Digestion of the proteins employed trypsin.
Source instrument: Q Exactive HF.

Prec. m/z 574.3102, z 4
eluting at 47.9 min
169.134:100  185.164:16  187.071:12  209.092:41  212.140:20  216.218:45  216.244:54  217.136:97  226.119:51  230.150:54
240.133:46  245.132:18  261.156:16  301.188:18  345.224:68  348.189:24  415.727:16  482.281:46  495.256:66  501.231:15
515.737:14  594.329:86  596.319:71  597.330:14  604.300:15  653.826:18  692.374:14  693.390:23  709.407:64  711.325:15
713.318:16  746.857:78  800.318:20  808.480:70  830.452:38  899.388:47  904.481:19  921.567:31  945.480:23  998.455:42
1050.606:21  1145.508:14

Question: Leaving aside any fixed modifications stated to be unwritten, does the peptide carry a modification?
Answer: None.

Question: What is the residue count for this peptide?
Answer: Peptide length = 19 residues.

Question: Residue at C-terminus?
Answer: Arginine (R)

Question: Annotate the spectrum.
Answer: {"y3": 345.224, "y4": 482.281, "y5": 596.319, "y6": 709.407, "y7": 808.480, "y8": 921.567, "y9": 1050.606, "y15++": 904.481, "b2": 245.132, "y6-NH3": 692.374, "a2": 217.136, "internal NKEE": 501.231}

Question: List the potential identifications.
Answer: IMNKEELEEKEIVLNHGIR, 99%
Looks chimeric with: TKADVDFDHVVFSNK/3 at m/z 574.62, with b2 230.150, y2 261.156, b3 301.188, y3 348.189, y4 495.256, y5 594.329, y6 693.390, y7 830.452, y8 945.480